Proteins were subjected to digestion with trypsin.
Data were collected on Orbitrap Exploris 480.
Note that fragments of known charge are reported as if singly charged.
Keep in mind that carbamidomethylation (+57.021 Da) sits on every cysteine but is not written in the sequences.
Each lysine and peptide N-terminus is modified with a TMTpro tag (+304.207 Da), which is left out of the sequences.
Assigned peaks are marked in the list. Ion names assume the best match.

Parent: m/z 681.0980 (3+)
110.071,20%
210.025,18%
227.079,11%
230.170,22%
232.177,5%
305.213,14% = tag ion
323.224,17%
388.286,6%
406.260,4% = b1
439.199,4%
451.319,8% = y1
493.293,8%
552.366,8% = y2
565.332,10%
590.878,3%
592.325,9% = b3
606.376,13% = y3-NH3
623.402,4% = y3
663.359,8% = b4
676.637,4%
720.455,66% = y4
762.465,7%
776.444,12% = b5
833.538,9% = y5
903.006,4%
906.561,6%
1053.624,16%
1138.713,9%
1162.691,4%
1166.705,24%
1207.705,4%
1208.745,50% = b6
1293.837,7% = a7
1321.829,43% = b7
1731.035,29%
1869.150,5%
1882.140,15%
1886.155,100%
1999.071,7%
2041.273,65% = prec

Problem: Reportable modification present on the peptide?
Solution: Nope.

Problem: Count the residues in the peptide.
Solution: Number of residues: 11.

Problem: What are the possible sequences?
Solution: TGEAIKIPATK
Certainty: 0.99

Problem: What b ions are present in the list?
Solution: b1, b3, b4, b5, b6 and b7.

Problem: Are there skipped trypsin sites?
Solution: Uncut after K6; total 1.

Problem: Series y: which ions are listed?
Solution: y1, y2, y3, y4 and y5.